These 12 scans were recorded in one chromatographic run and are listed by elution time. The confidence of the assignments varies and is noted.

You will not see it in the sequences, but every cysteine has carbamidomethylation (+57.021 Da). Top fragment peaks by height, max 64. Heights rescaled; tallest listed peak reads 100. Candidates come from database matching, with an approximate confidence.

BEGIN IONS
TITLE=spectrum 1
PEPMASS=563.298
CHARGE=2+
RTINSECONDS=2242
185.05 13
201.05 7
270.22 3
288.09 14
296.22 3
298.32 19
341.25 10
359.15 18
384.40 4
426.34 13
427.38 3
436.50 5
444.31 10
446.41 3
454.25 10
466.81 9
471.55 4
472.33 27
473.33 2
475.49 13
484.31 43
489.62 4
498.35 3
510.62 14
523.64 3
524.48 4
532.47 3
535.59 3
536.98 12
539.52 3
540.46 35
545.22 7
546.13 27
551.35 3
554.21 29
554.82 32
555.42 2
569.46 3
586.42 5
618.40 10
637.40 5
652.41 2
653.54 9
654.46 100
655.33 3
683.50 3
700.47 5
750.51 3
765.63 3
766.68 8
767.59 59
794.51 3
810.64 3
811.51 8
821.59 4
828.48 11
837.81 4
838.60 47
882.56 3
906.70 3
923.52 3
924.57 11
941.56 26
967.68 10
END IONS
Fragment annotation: y2 +IR[Label:13C(6)15N(4)] (298.32), y3 +Q (426.34), y4 +N (540.46), y5 +N (654.46), y6 +L (767.59), y6^2+ (384.40), y7 +A (838.60), y8 +E (967.68), y8^2+ (484.31), b3 +SAE (288.09), b4 +A (359.15), b5 +L (472.33), b6 +N (586.42), b7 +N (700.47), b8 +Q (828.48), b9 +I (941.56), y5-NH3 (637.40), y6-NH3 (750.51), y7-NH3 (821.59), y8-H2O^2+ (475.49), b3-H2O (270.22), b4-H2O (341.25), b5-H2O (454.25), b8-NH3 (811.51), b9-H2O (923.52), b9-NH3 (924.57), a5 (444.31), precursor-H2O^2+ (554.21), y3 M+1 (427.38), b5 M+1 (473.33), y5 M+1 (655.33)
ID: SAEALNNQIR[Label:13C(6)15N(4)]
Confidence in the match: 99%
Backbone bonds with an ion: 8 of 9
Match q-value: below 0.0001
Measured neutral mass: 1124.581 Da

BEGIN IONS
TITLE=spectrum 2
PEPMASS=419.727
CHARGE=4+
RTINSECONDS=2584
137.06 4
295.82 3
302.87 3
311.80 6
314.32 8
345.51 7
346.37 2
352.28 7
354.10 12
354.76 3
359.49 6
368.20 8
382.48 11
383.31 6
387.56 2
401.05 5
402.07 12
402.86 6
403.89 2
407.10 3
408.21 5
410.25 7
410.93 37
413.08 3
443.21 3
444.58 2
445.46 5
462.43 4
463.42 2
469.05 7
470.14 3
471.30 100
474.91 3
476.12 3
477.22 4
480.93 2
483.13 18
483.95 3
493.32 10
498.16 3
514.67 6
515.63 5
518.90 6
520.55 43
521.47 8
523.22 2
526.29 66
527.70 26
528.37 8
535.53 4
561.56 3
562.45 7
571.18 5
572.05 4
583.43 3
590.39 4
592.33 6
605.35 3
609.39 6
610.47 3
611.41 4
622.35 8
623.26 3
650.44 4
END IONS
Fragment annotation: y2 +ER[Label:13C(6)15N(4)] (314.32), y3 +E (443.21), y4 +F (590.39), y7^2+ +SQK[Label:13C(6)15N(2)] (471.30), y8^2+ +L (527.70), y12^3+ (526.29), b4 (493.32), b5 +E (622.35), b5 M+1 (623.26)
ID: VK[Label:13C(6)15N(2)]EQELSQK[Label:13C(6)15N(2)]FEER[Label:13C(6)15N(4)]
Confidence in the match: 99%
Backbone bonds with an ion: 7 of 12
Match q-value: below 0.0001
Measured neutral mass: 1674.879 Da

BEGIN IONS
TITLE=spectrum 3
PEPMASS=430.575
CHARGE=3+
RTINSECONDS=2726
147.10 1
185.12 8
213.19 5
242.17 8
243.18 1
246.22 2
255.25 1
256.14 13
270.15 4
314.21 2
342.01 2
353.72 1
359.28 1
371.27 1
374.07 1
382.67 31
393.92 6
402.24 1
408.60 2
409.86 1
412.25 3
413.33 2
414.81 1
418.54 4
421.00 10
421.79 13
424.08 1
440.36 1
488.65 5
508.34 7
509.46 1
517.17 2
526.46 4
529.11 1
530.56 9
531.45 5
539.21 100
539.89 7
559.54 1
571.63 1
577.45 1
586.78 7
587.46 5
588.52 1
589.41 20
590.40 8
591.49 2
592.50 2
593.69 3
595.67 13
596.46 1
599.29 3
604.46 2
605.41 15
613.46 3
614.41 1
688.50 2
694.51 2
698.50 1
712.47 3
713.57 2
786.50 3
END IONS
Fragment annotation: y6^2+ (382.67), y9^2+ +TPD (539.21), y10^2+ +I (595.67), b2 +VI (213.19), b3 +T (314.21), b5 +PD (526.46), y9-H2O^2+ (530.56), b5-H2O (508.34), a2 (185.12), b5-H2O M+1 (509.46)
ID: VITPDVK[Label:13C(6)15N(2)]ENMK[Label:13C(6)15N(2)]
Confidence in the match: 99%
Backbone bonds with an ion: 4 of 10
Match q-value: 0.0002
Measured neutral mass: 1288.703 Da

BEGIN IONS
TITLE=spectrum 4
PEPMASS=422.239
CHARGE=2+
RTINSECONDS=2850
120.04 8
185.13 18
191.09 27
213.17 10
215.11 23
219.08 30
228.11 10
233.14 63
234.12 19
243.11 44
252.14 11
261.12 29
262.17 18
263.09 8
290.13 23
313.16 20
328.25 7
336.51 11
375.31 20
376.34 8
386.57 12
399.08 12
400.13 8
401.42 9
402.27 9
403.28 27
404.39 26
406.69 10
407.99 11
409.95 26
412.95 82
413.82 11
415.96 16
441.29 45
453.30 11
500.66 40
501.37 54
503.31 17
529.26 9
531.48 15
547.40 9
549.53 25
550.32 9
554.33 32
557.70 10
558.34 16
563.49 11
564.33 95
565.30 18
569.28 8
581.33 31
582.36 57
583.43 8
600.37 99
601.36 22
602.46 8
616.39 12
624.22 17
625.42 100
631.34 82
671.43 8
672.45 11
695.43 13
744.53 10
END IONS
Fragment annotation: y1 +R[Label:13C(6)15N(4)] (185.13), y3 +AG (313.16), y4 +Q (441.29), y5 +I (554.33), y6 +A (625.42), b2 +AF (219.08), b3 +A (290.13), b4 +I (403.28), a2 (191.09), precursor-H2O^2+ (412.95), Imm-F (120.04)
ID: AFAIQAGR[Label:13C(6)15N(4)]
Confidence in the match: 99%
Backbone bonds with an ion: 5 of 7
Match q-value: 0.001
Measured neutral mass: 842.463 Da

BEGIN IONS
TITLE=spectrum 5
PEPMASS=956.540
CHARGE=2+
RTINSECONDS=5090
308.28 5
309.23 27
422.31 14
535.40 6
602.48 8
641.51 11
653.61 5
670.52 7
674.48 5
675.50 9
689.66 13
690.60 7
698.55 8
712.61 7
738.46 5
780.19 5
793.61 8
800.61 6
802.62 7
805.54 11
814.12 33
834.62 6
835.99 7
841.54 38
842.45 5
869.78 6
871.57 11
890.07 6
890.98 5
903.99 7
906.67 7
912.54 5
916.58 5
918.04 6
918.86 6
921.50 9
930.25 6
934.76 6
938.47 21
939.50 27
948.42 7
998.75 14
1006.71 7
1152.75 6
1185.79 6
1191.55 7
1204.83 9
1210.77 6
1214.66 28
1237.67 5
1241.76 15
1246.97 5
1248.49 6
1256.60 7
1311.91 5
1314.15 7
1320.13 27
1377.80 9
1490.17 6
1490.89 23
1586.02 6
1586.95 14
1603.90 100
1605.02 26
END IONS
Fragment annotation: y3 +PGK[Label:13C(6)15N(2)] (309.23), y4 +I (422.31), y5 +I (535.40), y9 (998.75), y11 +SE (1214.66), y15^2+ (835.99), b6 (698.55), b12 (1377.80), b12^2+ (689.66), b13 +I (1490.89), b14 +I (1603.90), b14-H2O (1586.02), b14-NH3 (1586.95), b14-H2O^2+ (793.61), a6 (670.52), b14 M+1 (1605.02)
ID: LQLEDVSENK[Label:13C(6)15N(2)]NVIIPGK[Label:13C(6)15N(2)]
Confidence in the match: 85%
Backbone bonds with an ion: 6 of 16
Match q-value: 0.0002
Measured neutral mass: 1911.065 Da

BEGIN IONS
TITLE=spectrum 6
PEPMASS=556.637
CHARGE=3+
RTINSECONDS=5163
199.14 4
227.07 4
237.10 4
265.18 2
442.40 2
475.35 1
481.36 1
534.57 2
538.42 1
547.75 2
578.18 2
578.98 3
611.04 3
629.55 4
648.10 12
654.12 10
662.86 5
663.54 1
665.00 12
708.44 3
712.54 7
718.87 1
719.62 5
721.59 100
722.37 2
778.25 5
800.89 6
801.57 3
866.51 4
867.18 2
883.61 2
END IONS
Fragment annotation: b5 (442.40), b15^2+ (721.59), y13-NH3^2+ (654.12)
ID: TAATPSEIGSTLIEAAK[Label:13C(6)15N(2)]
Confidence in the match: 40%
Measured neutral mass: 1666.889 Da

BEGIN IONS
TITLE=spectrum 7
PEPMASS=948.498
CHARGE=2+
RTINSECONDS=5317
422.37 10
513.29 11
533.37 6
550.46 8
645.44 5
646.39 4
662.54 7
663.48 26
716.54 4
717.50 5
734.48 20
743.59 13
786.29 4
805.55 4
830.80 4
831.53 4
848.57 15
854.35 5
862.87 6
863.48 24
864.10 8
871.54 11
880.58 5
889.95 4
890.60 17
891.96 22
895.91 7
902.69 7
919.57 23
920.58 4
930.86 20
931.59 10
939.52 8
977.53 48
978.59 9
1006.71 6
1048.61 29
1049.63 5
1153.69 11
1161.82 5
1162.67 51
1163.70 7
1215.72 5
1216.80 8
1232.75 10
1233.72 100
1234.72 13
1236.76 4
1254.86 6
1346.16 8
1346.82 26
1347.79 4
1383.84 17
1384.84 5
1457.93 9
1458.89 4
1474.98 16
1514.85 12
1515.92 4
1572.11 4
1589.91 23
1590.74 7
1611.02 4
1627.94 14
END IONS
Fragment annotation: y4 (513.29), y6 +TE (743.59), y7 +F (890.60), y8 +S (977.53), y9 +A (1048.61), y10 +N (1162.67), y11 +A (1233.72), y12 +I (1346.82), y13 +Q (1474.98), y14 +D (1589.91), y15^2+ +K[Label:13C(6)15N(2)] (863.48), y16^2+ +G (891.96), b4 (422.37), b5 +Q (550.46), b6 +I (663.48), b7 +A (734.48), b8 +N (848.57), b9 +A (919.57), b10 +S (1006.71), b11 +F (1153.69), b12 +T (1254.86), b13 +E (1383.84), b14 +M (1514.85), b15 +L (1627.94), b16^2+ +N (871.54), y11-H2O (1215.72), y11-NH3 (1216.80), b5-NH3 (533.37), b6-H2O (645.44), b7-H2O (716.54), b7-NH3 (717.50), b8-NH3 (831.53), b9-NH3 (902.69), b12-H2O (1236.76), b15-NH3 (1611.02), precursor-H2O^2+ (939.52), b9 M+1 (920.58), y8 M+1 (978.59), y9 M+1 (1049.63), y10 M+1 (1163.70), y11 M+1 (1234.72), y12 M+1 (1347.79), b13 M+1 (1384.84), b14 M+1 (1515.92), y14 M+1 (1590.74)
ID: IGK[Label:13C(6)15N(2)]DQIANASFTEMLNK[Label:13C(6)15N(2)]
Confidence in the match: 99%
Backbone bonds with an ion: 16 of 16
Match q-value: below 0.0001
Measured neutral mass: 1894.981 Da

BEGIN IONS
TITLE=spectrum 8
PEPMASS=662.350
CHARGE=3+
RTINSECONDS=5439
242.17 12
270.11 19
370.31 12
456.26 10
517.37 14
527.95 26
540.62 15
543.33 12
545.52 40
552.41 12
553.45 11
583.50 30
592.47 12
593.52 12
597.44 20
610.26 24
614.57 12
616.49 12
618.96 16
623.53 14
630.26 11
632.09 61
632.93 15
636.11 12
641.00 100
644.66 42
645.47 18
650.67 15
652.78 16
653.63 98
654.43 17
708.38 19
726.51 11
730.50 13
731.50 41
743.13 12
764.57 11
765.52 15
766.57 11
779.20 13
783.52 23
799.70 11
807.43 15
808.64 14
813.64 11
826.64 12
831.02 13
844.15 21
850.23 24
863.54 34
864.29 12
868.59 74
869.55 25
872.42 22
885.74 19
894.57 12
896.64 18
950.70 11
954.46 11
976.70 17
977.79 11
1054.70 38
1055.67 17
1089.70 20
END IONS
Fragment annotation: y4 (456.26), y7 +GVN (726.51), y8 +G (783.52), y9 +L (896.64), y16^2+ (872.42), b2 +LQ (242.17), b3 +Q (370.31), b7 (813.64), b8 +Y (976.70), b9 +I (1089.70), b9^2+ (545.52), b5-H2O or y5-H2O (552.41), b14^2+ or y8-H2O (765.52), b8 M+1 (977.79)
ID: LQQLSNEYILGGVNSPSR[Label:13C(6)15N(4)]
Confidence in the match: 99%
Backbone bonds with an ion: 8 of 17
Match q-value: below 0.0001
Measured neutral mass: 1984.028 Da

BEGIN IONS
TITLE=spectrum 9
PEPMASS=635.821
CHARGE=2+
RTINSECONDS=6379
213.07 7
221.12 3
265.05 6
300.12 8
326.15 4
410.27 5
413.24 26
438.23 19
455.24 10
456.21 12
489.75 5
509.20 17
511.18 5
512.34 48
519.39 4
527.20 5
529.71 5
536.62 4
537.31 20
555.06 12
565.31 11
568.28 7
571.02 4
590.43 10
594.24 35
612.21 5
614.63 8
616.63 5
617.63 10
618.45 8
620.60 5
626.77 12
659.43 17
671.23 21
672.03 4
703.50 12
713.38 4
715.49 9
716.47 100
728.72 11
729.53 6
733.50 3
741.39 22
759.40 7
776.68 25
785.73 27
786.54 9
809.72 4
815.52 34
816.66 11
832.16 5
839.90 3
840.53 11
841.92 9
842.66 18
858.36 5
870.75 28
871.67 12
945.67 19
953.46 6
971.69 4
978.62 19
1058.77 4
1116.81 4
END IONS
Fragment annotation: y2 +DR[Label:13C(6)15N(4)] (300.12), y3 +I (413.24), y4 +V (512.34), y5 +F (659.43), y6 +G (716.47), y7 +V (815.52), y8 +Y (978.62), y8^2+ (489.75), b3 +EYY (456.21), b5 +VG (612.21), b6 +F (759.40), b7 +V (858.36), b3-H2O (438.23), b4-H2O (537.31), b5-H2O (594.24), b6-H2O (741.39), b8-H2O (953.46), a4 (527.20), precursor-H2O^2+ (626.77), y7 M+1 (816.66)
ID: EYYVGFVIDR[Label:13C(6)15N(4)]
Confidence in the match: 99%
Backbone bonds with an ion: 7 of 9
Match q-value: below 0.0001
Measured neutral mass: 1269.627 Da

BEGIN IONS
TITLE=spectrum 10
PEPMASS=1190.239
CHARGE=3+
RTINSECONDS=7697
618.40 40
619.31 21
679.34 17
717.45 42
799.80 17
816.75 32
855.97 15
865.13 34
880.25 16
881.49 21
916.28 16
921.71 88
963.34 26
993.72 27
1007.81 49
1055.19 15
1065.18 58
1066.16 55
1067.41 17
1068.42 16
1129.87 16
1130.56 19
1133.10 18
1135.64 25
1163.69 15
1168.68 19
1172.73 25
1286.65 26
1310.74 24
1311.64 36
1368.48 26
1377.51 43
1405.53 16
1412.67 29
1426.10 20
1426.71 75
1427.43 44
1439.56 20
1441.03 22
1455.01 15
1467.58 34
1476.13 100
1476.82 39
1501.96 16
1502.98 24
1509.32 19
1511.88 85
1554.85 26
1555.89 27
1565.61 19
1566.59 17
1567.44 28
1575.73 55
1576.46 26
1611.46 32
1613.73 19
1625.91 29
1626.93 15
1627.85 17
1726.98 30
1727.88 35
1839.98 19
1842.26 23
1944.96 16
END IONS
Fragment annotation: y6 (618.40), y7 +V (717.45), y8 +V (816.75), y12 (1310.74), y14 +DE (1554.85), y15 +A (1625.91), y16 +T (1726.98), y17 +L (1839.98), y29^2+ (1613.73), b9 (993.72), b15^2+ (865.13), b16 +L (1842.26), b16^2+ (921.71), b18^2+ +TA (1007.81), b19^2+ +D (1065.18), b20^2+ +E (1129.87), b26^2+ (1476.13), b28^2+ +AQ (1575.73), y11-H2O (1163.69), b17-H2O^2+ (963.34), y6 M+1 (619.31), y14 M+1 (1555.89), y15 M+1 (1626.93), y16 M+1 (1727.88)
ID: KVDLDTHAITDQIDYLTADEEDSYVVAQANSK via the M+1 peak
Confidence in the match: 45%
Runners-up: KVDLDTHAITDQ[Deamidated]IDYLTADEEDSYVVAQANSK - 30%
Either deamidation, or the instrument picked a heavier isotope.
Measured neutral mass: 3567.695 Da (M+1 peak)

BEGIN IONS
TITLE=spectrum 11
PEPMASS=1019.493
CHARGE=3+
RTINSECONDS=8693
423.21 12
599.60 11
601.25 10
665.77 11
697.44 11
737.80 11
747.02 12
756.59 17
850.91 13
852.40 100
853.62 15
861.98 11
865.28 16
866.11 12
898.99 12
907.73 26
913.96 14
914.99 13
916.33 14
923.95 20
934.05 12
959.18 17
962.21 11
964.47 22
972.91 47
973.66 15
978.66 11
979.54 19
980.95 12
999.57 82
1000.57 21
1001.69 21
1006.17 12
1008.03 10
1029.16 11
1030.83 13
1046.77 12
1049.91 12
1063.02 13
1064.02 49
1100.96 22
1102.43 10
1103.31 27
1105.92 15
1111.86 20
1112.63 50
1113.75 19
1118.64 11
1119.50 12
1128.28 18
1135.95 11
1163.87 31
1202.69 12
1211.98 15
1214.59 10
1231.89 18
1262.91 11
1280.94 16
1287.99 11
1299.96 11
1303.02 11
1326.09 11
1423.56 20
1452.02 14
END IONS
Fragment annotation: y8 (852.40), y9 +F (999.57), y10 +I (1112.63), y22^2+ (1299.96), b9 (1118.64), b11^2+ +PD (665.77), b16^2+ (972.91), b18^2+ +IF (1103.31), b24^2+ (1423.56), b25^2+ +G (1452.02), y9 M+1 (1000.57), y10 M+1 (1113.75)
ID: IEESDMYLHPDLDTWVIFPWTAGQGK[Label:13C(6)15N(2)]
Confidence in the match: 90%
Backbone bonds with an ion: 8 of 25
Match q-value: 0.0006
Measured neutral mass: 3055.457 Da

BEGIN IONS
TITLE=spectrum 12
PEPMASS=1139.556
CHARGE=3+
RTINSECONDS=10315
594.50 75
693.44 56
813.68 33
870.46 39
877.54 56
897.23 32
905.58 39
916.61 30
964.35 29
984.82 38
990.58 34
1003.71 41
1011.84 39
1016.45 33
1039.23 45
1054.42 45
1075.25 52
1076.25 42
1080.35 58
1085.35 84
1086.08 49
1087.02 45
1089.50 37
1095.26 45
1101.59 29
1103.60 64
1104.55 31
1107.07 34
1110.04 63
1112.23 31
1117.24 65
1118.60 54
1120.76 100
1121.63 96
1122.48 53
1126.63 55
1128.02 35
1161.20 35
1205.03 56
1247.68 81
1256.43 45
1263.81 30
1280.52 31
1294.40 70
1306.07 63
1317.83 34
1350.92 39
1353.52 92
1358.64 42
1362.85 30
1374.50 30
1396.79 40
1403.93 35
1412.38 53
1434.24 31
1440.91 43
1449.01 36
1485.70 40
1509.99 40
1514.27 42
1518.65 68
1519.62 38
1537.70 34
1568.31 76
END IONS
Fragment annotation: y6 (594.50), y7 +V (693.44), y9 +AI (877.54), y11 +EN (1120.76), y13 +EF (1396.79), y27^2+ (1449.01), b8 (870.46), b11 +EFT (1247.68), b24^2+ (1306.07), b25^2+ +I (1362.85), b26^2+ +V (1412.38), b27^2+ +G (1440.91), b30^2+ +GVV (1568.31)
ID: GQYGDVHIEFTPNETGAGFEFENAIVGGVVPR[Label:13C(6)15N(4)]
Confidence in the match: 90%
Backbone bonds with an ion: 11 of 31
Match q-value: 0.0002
Measured neutral mass: 3415.646 Da

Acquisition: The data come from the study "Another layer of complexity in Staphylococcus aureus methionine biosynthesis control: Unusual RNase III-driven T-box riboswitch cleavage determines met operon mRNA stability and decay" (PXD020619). Species: Staphylococcus aureus subsp. aureus str. Newman. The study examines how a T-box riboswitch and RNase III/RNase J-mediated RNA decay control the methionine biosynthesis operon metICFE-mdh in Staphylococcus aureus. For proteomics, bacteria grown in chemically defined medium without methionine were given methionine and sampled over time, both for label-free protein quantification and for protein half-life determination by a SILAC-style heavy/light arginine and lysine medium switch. The protease used was trypsin. The spectra were recorded with CID fragmentation. Fragments were measured at unit resolution, so match them within 0.5 m/z.